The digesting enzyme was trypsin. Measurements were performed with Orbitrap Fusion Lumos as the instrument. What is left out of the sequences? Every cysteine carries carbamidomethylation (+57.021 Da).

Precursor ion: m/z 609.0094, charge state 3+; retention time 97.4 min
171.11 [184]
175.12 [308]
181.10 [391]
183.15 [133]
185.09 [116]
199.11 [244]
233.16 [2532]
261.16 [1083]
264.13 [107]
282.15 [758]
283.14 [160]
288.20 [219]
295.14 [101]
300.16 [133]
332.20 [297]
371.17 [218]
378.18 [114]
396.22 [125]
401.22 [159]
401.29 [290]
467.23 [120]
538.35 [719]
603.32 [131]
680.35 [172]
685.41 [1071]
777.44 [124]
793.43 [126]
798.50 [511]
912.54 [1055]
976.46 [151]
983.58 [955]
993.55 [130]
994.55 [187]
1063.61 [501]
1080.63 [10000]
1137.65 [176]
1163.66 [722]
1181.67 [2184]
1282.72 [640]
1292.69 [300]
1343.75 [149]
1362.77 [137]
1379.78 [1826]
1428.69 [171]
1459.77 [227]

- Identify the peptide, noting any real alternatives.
  FIANPTTPANLFHILR (0.99)

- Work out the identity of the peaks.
  171.11 int PT-CO | 175.12 y_1 | 181.10 int PT-H2O | 199.11 int PT | 233.16 a_2 | 261.16 b_2 | 282.15 int PTT-H2O | 283.14 int ANP | 288.20 y_2 | 300.16 int PTT | 332.20 b_3 | 396.22 int IANP | 401.29 y_3 | 538.35 y_4 | 680.35 int PANLFH | 685.41 y_5 | 798.50 y_6 | 912.54 y_7 | 983.58 y_8 | 1063.61 y_9-NH3 | 1080.63 y_9 | 1163.66 y_10-H2O | 1181.67 y_10 | 1282.72 y_11 | 1362.77 y_12-NH3 | 1379.78 y_12

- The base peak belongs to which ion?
  The peak at m/z 1080.63 is the ion y_9, which here means the last 9 residues (PANLFHILR), charge 1+.